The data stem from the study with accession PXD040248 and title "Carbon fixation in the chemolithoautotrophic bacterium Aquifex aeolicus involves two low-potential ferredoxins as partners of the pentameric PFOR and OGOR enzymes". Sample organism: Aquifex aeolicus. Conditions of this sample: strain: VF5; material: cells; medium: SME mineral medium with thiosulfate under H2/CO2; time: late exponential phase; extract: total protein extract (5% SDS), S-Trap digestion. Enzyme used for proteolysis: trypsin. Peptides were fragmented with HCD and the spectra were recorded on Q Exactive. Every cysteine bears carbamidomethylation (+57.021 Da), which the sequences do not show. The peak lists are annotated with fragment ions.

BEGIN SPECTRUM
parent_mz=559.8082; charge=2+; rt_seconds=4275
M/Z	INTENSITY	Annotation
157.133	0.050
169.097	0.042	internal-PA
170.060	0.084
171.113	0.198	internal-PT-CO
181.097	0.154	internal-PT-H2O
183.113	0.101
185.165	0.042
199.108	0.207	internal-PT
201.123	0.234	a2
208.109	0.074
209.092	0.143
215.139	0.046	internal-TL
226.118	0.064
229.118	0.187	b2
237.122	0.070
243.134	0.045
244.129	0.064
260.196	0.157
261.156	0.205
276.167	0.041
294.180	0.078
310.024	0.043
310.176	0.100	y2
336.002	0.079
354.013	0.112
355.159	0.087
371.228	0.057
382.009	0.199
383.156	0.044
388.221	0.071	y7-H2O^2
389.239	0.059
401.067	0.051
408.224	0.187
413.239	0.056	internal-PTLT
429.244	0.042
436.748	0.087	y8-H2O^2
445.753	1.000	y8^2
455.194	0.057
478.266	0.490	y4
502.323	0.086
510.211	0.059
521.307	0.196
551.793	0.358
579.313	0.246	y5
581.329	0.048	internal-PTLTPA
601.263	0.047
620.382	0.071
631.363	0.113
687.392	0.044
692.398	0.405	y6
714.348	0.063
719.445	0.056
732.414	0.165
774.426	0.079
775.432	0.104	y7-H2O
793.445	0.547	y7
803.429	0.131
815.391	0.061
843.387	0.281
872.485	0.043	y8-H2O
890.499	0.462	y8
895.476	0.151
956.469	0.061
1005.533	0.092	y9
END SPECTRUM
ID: IDPTLTPAYK
Probability: 99%
Modified residues: none
Chemical formula: C52H83N11O16
Calculated mass: 1117.6019 Da
Mass error: -0.1 ppm
Share of listed intensity explained: 53%
Cleavages seen: 7 of 9
Taxon: Aquifex aeolicus
Precursor neutral mass: 1117.602 Da
Likely also present: QPYTEIEIK [z=2] - 226.118 b2, 260.196 y2, 389.239 y3, 502.323 y4, 631.363 y5, 732.414 y6, 895.476 y7